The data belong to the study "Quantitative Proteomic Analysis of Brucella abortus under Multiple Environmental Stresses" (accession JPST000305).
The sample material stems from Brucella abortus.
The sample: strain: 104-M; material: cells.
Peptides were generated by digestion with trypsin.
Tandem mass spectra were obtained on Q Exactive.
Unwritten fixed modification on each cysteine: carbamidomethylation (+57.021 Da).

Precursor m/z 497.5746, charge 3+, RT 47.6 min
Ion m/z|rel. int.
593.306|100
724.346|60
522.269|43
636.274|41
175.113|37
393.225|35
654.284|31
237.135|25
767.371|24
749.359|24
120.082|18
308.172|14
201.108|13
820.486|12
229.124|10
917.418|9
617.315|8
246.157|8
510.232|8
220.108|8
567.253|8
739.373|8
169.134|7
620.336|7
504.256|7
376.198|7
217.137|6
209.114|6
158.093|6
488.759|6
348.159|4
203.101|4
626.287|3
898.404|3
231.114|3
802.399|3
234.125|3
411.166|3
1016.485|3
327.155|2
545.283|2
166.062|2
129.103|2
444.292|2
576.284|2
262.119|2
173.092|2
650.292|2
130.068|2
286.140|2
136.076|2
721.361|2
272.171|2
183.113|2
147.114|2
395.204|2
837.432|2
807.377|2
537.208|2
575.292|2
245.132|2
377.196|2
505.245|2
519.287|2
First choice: VHASDGSLMAEFAR (confident, 99%)
Mass error: +2.4 ppm | Cleavages seen: 11 of 13 | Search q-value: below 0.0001 | Species: Brucella abortus | Observed mass: 1489.702 Da
Fragment assignments: 593.306 [y5] | 724.346 [y6] | 522.269 [y4] | 636.274 [b7-H2O] | 393.225 [y3] | 654.284 [b7] | 237.135 [b2] | 767.371 [b8] | 749.359 [b8-H2O] | 120.082 [imm(F)] | 308.172 [b3] | 246.157 [y2] | 510.232 [b5] | 567.253 [b6] | 739.373 [a8] | 504.256 [y4-H2O] | 376.198 [y3-NH3] | 217.137 [internal LM-CO] | 158.093 [y1-NH3] | 348.159 [internal AEF] | 626.287 [a7] | 898.404 [b9] | 411.166 [internal HASD] | 576.284 [y5-NH3] | 395.204 [b4] | 837.432 [y7] | 575.292 [y5-H2O] | 245.132 [internal LM] | 377.196 [b4-H2O] | 505.245 [y4-NH3]